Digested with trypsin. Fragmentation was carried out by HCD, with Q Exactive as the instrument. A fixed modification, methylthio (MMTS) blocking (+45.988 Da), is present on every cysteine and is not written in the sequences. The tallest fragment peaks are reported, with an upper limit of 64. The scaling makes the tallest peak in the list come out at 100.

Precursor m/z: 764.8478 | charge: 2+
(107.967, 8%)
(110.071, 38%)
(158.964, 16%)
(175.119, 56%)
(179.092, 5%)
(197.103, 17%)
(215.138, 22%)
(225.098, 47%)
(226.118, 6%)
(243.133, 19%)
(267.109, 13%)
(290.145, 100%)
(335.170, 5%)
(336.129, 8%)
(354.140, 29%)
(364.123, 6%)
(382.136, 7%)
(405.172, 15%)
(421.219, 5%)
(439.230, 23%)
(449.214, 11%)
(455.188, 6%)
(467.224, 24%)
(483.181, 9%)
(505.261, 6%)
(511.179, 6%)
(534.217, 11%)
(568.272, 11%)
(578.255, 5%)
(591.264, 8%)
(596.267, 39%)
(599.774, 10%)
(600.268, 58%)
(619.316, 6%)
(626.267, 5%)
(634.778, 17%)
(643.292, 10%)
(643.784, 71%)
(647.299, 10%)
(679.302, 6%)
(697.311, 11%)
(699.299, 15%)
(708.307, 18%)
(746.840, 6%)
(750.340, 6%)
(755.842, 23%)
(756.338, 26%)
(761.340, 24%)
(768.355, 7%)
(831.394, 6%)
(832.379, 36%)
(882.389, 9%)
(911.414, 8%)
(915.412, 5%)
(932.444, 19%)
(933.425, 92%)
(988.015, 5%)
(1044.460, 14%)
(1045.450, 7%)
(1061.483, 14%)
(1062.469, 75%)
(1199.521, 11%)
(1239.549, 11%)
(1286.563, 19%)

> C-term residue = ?
Residue: arginine (R).

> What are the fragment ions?
175.119 = y1 +R | 290.145 = y2 +D | 405.172 = y3 +D | 534.217 = y4 +Q(deam) | 647.299 = y5 +L | 761.340 = y6 +N | 832.379 = y7 +A | 933.425 = y8 +T | 1062.469 = y9 +E | 1199.521 = y10 +H | 600.268 = y10(2+) | 1286.563 = y11 +S | 643.784 = y11(2+) | 708.307 = y12(2+) +E | 243.133 = b2 +IE | 467.224 = b4 +SH | 596.267 = b5 +E | 697.311 = b6 +T | 768.355 = b7 +A | 882.389 = b8 +N | 1239.549 = b11 +LQ(deam)D | 915.412 = y8-18 | 1044.460 = y9-18 | 1045.450 = y9-17 | 591.264 = y10-18(2+) | 634.778 = y11-18(2+) | 699.299 = y12-18(2+) | 449.214 = b4-18 | 578.255 = b5-18 | 679.302 = b6-18 | 750.340 = b7-18 | 215.138 = a2 | 439.230 = a4 | 568.272 = a5 | 755.842 = parent-18(2+) | 756.338 = parent-17(2+) | 197.103 = int. SH-28 | 225.098 = int. SH | 267.109 = int. HE | 336.129 = int. ESH-18 | 354.140 = int. ESH | 455.188 = int. SHET | 483.181 = int. ESHE | 110.071 = imm. H

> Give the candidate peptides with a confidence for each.
#1 IESHETANLQ(deam)DDR | confident

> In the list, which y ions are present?
y1, y2, y3, y4, y5, y6, y7, y8, y9, y10, y11 and y12.

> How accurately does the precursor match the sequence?
Expected m/z 764.8473; deviation +0.6 ppm.

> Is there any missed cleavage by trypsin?
It has none.

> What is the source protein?
PHD finger protein 3 (PHF3, Q92576), residues 459 to 471.